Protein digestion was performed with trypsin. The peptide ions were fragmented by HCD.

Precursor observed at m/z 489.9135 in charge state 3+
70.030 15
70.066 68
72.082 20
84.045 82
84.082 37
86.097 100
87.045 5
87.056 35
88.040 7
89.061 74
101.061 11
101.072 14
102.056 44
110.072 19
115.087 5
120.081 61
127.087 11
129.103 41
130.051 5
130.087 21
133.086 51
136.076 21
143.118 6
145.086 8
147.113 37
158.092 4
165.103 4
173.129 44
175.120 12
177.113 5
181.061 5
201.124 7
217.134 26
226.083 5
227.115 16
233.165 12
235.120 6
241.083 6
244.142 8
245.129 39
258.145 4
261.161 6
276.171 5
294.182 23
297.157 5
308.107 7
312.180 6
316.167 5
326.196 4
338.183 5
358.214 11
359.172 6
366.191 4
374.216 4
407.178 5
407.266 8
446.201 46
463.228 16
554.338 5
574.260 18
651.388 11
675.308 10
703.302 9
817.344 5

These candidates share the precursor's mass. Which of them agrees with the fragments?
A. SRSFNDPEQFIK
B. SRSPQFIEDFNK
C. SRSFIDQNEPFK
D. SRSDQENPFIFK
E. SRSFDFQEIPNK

Best fit: D
The matched b and y ions number 3 for A, 3 for B, 3 for C, 11 for D and 4 for E.

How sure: 99%
Explained peaks: y1 = 147.113; y2 = 294.182; y3 = 407.266; y4 = 554.338; y5 = 651.388; y5^2+ = 326.196; b2 = 244.142; b4 = 446.201; b5 = 574.260; b6 = 703.302; b7 = 817.344; y1-H2O = 129.103; y1-NH3 = 130.087; y2-H2O = 276.171; b2-NH3 = 227.115; a6 = 675.308; int. PFI = 358.214; int. NPF = 359.172; imm P = 70.066; imm E-H2O = 84.045; imm K-NH3 = 84.082; imm L/I = 86.097; imm N = 87.056; imm D = 88.040; imm Q = 101.072; imm E = 102.056; imm F = 120.081